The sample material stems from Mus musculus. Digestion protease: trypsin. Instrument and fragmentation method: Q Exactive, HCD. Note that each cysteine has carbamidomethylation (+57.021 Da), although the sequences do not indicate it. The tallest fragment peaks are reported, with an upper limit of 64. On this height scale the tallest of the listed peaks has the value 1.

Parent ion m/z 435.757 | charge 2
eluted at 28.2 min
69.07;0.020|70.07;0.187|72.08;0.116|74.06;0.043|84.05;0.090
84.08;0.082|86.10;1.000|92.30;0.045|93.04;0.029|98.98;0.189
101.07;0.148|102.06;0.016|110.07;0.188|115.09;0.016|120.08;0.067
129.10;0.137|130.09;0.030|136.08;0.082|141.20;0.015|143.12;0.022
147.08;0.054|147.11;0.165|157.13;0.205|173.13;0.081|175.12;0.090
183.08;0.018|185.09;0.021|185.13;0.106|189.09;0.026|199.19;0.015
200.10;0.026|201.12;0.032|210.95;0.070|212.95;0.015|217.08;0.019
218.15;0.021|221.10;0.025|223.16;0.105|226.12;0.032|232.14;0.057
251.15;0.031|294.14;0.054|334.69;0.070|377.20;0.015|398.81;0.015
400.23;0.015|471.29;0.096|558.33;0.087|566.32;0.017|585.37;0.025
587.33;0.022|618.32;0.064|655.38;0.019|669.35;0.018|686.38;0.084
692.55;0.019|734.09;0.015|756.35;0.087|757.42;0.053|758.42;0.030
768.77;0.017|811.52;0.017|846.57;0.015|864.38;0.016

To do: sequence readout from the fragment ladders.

For precursor m/z 435.757 and charge 2+: neutral mass 869.499 Da.

y series read C-terminus first; origin at water plus a proton (19.018):
y1 147.11: +128.09 = K
y? 471.29: +324.18 = a gap that this step does not resolve
y? 558.33: +87.04 = S
y? 686.38: +128.05 = Q
y? 757.42: +71.04 = A
Gap between the last y ion and the whole peptide (MH+): 113.09 = L/I

Sequence with mass gaps: LAQS<gap 324.18>K. L = Leu or Ile.

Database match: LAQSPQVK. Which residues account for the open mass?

The gap of 324.18 is PQV, calculated 324.180.
Whole peptide: calculated 869.497 Da, measured 869.499.

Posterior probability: 0.99
Peaks accounted for:
imm P	70.07
imm V	72.08
imm Q-NH3	84.05
imm K-NH3	84.08
imm L/I	86.10
imm Q	101.07
y1-H2O	129.10
y1-NH3	130.09
y1	147.11
a2	157.13
internal SP	185.09
b2	185.13
internal AQ	200.10
internal PQ	226.12
y6-H2O^2	334.69
y4	471.29
y5	558.33
y6	686.38
y7	757.42